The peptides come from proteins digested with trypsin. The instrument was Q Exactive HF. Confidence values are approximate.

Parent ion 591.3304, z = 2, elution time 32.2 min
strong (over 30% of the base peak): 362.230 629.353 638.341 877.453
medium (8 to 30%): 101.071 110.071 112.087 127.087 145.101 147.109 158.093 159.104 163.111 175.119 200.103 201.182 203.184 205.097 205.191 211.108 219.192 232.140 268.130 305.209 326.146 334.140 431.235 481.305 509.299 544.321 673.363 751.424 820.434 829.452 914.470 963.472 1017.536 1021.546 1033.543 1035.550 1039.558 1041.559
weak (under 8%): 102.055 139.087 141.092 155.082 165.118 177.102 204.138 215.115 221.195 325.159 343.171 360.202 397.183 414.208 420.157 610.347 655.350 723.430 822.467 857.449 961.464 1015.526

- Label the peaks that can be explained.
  {"175.119": "y1", "232.140": "y2", "360.202": "y3", "431.235": "y4", "544.321": "y5", "673.363": "y6", "820.434": "y7", "362.230": "b1", "509.299": "b2", "638.341": "b3", "751.424": "b4", "822.467": "b5", "158.093": "y1-NH3", "215.115": "y2-NH3", "343.171": "y3-NH3", "414.208": "y4-NH3", "655.350": "y6-H2O", "481.305": "a2", "610.347": "a3", "723.430": "a4", "101.071": "immonium Q", "102.055": "immonium E", "112.087": "immonium R-NH3"}

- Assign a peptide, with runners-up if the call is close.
  [iTRAQ8plex]-GFEIAQGR [0.99]

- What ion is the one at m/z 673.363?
  m/z: 673.363 | Ion: y6 | Description: the last 6 residues (EIAQGR), charge 1+

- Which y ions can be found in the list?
  y1, y2, y3, y4, y5, y6 and y7.

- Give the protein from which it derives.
  Acyl-CoA dehydrogenase family member 10 (LOC102181144, A0A452FCA8), residues 902 to 909; number of other genes with the same peptide: 2.